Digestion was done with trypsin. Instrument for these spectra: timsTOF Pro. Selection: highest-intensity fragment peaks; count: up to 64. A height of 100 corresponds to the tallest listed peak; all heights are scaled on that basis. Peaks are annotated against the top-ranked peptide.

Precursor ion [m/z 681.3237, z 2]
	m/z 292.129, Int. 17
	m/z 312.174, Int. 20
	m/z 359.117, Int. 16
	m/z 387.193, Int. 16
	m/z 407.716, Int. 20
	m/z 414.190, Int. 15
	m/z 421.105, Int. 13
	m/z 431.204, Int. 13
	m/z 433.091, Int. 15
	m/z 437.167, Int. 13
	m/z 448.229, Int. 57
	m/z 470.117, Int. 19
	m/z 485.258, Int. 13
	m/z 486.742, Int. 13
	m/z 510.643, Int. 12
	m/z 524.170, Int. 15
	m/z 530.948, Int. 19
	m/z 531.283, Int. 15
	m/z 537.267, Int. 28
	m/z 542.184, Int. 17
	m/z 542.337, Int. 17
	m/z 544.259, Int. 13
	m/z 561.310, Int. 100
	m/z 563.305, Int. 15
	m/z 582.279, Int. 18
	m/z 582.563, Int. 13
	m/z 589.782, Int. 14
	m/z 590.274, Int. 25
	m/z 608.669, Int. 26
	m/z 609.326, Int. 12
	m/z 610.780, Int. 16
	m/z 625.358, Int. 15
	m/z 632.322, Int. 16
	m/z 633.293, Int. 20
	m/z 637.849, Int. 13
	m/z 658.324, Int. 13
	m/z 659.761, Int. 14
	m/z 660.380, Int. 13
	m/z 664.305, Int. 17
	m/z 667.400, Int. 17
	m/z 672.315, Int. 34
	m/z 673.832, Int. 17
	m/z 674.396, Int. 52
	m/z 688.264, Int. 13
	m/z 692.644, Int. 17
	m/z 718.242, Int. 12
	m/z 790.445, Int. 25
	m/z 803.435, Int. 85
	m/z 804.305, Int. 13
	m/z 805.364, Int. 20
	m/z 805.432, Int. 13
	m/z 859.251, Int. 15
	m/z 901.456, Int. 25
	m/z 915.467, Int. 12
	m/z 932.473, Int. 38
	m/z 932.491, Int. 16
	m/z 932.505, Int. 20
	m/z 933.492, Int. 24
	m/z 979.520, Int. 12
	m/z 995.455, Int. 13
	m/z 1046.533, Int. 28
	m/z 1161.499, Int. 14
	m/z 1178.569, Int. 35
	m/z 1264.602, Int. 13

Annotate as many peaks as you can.
561.310: y4; 803.435: y6; 448.229: y3; 674.396: y5; 672.315: prec-H2O++; 1046.533: y8; 542.184: b5-NH3; 932.491: y7; 431.204: y3-NH3; 688.264: b6; 485.258: internal-EELI; 1264.602: y10; 915.467: y7-NH3

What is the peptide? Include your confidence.
- PSMNEELIC(+57.02)LR, 0.99

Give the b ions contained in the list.
b6.

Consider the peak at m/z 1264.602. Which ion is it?
The ion observed at m/z 1264.602 is y10. It represents the last 10 residues (SMNEELICLR), charge 1+.

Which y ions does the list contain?
y3, y4, y5, y6, y7, y8 and y10.

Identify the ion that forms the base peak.
m/z 561.310 is assigned as y4, that is, the last 4 residues (ICLR), charge 1+.